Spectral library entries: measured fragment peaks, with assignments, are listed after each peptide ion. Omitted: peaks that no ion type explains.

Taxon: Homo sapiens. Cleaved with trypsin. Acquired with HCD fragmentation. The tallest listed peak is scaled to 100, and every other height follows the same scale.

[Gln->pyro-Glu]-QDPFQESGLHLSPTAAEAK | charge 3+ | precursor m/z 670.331
-----
101.071 12 Q immonium
102.056 18 E immonium
110.072 41 H immonium
120.081 91 F immonium
129.103 52 y1-H2O
130.087 32 y1-NH3
147.113 47 y1
200.140 11 y2-H2O
201.124 15 y2-NH3
209.056 15 b2-H2O
213.088 15 internal-DP
217.135 80 internal-PF-CO
218.152 50 y2
245.129 33 internal-PF
258.109 13 internal-QE
324.120 100 b3
373.189 47 internal-PFQ
395.206 11 internal-SGLH
418.229 15 y4
443.191 22 a4
471.189 19 b4
488.216 16 internal-DPFQ
512.776 41 y10++
594.976 59 y17+++
597.830 20 y12++
641.346 76 y13++
687.370 54 y7
696.863 40 y14-H2O++
705.868 76 y14++
761.383 69 y15-NH3++
769.897 44 y15++
774.399 67 y8
843.432 42 y16++
887.486 48 y9
-----
Probability correct: 99%

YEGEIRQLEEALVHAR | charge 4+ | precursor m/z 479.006
-----
102.056 17 E immonium
110.072 11 H immonium
136.076 100 Y immonium
157.109 1 y1-H2O
157.135 5 internal-AL-CO
159.077 2 internal-EG-CO
175.120 12 y1
185.129 3 internal-AL
187.072 4 internal-EG
192.112 11 y3++
209.105 3 internal-HA
237.135 2 internal-VH
241.646 7 y4++
246.157 10 y2
259.096 1 internal-EE
265.120 29 a2
293.114 9 b2
298.188 5 y5++
333.708 5 y6++
366.190 3 y3-NH3
383.217 28 y3
456.258 1 internal-GEIR
482.286 29 y4
540.966 3 y14+++
595.371 13 y5
666.408 11 y6
717.909 3 y12++
795.449 9 y7
924.489 3 y8
-----
Probability correct: 99%